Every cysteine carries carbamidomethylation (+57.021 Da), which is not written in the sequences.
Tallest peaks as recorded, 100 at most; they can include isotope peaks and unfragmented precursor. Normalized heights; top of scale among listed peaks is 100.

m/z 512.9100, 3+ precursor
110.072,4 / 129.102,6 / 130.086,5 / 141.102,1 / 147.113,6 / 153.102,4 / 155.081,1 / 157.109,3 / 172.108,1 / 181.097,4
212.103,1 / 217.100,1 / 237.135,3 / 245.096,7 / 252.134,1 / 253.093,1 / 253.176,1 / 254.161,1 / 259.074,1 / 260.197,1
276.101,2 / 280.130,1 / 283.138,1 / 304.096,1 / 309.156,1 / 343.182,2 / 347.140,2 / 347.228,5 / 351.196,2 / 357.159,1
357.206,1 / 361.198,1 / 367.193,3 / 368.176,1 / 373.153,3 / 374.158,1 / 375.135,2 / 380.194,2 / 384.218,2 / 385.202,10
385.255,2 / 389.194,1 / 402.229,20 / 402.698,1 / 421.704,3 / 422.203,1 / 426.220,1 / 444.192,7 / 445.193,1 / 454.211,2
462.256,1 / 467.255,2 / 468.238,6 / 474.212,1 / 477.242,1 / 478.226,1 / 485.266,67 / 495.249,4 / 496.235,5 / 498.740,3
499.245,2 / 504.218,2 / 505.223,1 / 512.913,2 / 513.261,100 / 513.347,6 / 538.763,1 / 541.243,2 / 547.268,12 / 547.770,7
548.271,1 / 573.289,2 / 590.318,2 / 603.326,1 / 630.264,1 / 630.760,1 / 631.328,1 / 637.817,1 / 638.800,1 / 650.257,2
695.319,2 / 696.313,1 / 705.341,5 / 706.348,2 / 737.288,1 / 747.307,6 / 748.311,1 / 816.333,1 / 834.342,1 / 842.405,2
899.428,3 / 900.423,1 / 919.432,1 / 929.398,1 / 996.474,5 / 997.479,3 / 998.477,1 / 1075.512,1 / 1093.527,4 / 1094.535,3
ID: PM(ox)QAPPGHDQDSLK
Match probability: 99%
Competing matches: none
Mods: oxidation on M2; Intensity explained: 31%; Bonds covered: 12 of 13; From protein: Golgi-associated PDZ and coiled-coil motif-containing protein (GOPC, Q9HD26); Protein positions: 265-278; Species: Homo sapiens
Labelled peaks: 110.072: immonium H; 129.102: y1-H2O; 130.086: y1-NH3; 147.113: y1; 181.097: b2-CH4SO; 217.100: a2; 245.096: b2; 252.134: PPG internal; 260.197: y2; 309.156: b3-CH4SO; 347.140: M(ox)QA internal; 347.228: y3; 373.153: b3; 374.158: b3 isotope; 380.194: b4-CH4SO; 389.194: PPGH internal; 421.704: y7++; 422.203: y7++ isotope; 444.192: b4; 445.193: b4 isotope; 462.256: y4; 498.740: y9++; 499.245: y9++ isotope; 504.218: PPGHD internal; 505.223: PPGHD internal isotope; 541.243: b5; 547.268: y10++; 547.770: y10++ isotope; 548.271: y10++ 2nd isotope; 573.289: y5-NH3; 590.318: y5; 630.264: b12-H2O++; 637.817: y12-H2O++; 650.257: PGHDQD internal; 695.319: b7; 705.341: y6; 706.348: y6 isotope; 842.405: y7; 899.428: y8; 929.398: b9-H2O; 996.474: y9; 997.479: y9 isotope; 998.477: y9 2nd isotope; 1075.512: y10-H2O; 1093.527: y10; 1094.535: y10 isotope

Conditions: The sample material stems from Homo sapiens. Digestion protease: trypsin. The fragmentation method was HCD.